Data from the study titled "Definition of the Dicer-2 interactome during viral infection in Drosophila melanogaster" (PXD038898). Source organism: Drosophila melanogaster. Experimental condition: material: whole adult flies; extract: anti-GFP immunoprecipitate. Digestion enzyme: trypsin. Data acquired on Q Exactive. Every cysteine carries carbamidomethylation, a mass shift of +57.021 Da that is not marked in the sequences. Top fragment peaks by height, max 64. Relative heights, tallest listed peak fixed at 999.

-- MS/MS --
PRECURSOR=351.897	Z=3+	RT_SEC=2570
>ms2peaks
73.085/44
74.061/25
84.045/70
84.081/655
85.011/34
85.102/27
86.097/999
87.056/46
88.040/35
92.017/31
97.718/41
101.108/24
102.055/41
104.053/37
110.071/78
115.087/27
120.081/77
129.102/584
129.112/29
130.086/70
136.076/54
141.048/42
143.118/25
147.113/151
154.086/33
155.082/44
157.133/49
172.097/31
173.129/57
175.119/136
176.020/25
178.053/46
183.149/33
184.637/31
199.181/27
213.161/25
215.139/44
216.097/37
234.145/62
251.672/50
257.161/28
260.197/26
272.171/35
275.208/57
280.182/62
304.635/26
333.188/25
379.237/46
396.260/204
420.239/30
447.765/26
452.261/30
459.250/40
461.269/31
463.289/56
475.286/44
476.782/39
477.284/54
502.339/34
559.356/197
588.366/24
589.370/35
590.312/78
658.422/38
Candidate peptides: {"KGPLVGGGIKK": "99%"}
Mods: none | Formula: C48H88N14O12 | Calculated mass: 1052.6706 Da | Bond coverage: 6 of 10 | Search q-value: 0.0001
Annotation: 74.061 is y1++, 84.081 is imm. K-NH3, 86.097 is imm. L/I, 101.108 is a1, 129.102 is y1-H2O, 130.086 is y1-NH3, 147.113 is y1, 251.672 is y5++, 275.208 is y2, 280.182 is y6++, 379.237 is b4-NH3, 396.260 is b4, 463.289 is y10++, 502.339 is y5, 559.356 is y6, 658.422 is y7